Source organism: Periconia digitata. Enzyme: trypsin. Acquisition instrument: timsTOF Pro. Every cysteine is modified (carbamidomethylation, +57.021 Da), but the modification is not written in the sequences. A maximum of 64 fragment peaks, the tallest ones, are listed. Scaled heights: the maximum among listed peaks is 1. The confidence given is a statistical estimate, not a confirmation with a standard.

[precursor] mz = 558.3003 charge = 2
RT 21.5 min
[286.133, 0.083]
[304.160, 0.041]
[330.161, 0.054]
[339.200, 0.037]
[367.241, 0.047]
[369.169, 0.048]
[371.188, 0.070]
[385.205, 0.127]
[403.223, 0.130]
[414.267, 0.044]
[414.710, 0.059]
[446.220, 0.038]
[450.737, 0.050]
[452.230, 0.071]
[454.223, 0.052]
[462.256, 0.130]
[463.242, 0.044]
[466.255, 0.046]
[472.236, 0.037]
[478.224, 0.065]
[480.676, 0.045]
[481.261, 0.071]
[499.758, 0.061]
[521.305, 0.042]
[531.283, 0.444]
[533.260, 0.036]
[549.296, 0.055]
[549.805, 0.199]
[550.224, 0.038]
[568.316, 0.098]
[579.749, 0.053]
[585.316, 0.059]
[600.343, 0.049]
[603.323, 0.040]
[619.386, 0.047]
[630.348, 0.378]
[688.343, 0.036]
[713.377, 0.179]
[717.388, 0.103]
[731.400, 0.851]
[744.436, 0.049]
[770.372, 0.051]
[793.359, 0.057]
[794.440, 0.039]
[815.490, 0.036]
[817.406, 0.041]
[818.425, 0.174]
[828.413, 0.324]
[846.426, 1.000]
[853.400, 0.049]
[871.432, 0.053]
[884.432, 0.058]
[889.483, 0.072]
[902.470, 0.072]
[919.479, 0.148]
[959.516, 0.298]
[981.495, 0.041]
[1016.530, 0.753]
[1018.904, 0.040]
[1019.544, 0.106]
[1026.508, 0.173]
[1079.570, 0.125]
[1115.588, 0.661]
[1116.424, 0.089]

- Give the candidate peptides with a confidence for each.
  VGLDTVQVER 0.99

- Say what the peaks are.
  304.160 y2 +ER, 403.223 y3 +V, 531.283 y4 +Q, 630.348 y5 +V, 731.400 y6 +T, 846.426 y7 +D, 959.516 y8 +L, 1016.530 y9 +G, 385.205 b4, 585.316 b6 +TV, 713.377 b7 +Q, 828.413 y7-H2O, 414.710 y7-H2O 2+, 499.758 y9-H2O 2+, 794.440 b8-H2O, 549.296 parent-H2O 2+, 330.161 internal LDT

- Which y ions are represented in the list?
  y2, y3, y4, y5, y6, y7, y8 and y9.

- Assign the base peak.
  Identity of m/z 846.426: y7 - the last 7 residues (DTVQVER), charge 1+.

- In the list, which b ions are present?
  b4, b6 and b7.